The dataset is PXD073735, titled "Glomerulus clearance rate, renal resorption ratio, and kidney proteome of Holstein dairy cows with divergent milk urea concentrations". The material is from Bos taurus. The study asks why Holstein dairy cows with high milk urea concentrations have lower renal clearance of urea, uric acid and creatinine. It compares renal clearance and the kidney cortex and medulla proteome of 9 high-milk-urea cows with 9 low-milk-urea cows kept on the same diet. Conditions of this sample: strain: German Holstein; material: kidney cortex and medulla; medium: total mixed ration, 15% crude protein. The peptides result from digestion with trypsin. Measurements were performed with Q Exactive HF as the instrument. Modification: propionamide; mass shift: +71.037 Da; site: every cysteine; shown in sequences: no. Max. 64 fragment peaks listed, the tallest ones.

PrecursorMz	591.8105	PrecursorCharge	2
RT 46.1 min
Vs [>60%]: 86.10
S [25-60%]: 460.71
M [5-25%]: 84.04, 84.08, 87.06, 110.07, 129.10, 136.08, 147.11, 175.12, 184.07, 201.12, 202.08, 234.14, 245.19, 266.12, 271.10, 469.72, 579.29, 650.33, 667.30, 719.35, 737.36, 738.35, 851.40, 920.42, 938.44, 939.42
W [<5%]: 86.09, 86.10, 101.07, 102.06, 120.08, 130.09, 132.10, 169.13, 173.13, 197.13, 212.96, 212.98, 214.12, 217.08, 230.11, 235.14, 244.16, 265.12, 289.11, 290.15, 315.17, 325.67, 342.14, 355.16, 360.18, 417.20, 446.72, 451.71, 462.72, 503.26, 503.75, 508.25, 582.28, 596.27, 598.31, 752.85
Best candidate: HQELAASNSIL
Confidence: very high
Molecular formula: C50H83N15O18
Monoisotopic mass: 1181.6041 Da
Explained intensity: 73%
Backbone bonds with an ion: 8 of 10
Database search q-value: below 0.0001
Protein match: Solute carrier family 26 member 1 (SLC26A1, A0A3Q1M3P2)
Protein positions: 835-845
Fragment ions: [(132.10, "y1 +L"), (245.19, "y2 +I"), (266.12, "b2 +HQ"), (508.25, "b4 +EL"), (579.29, "b5 +A"), (290.15, "b5^2"), (650.33, "b6 +A"), (325.67, "b6^2"), (737.36, "b7 +S"), (851.40, "b8 +N"), (938.44, "b9 +S"), (469.72, "b9^2"), (719.35, "b7-18"), (360.18, "b7-18^2"), (417.20, "b8-18^2"), (920.42, "b9-18"), (460.71, "b9-18^2"), (173.13, "internal-SI-28"), (184.07, "internal-SN-18"), (201.12, "internal-SI"), (202.08, "internal-SN"), (230.11, "internal-AAS"), (271.10, "internal-SNS-18"), (289.11, "internal-SNS"), (315.17, "internal-NSI"), (84.04, "imm E-18"), (86.10, "imm L/I"), (87.06, "imm N"), (101.07, "imm Q"), (102.06, "imm E"), (110.07, "imm H")]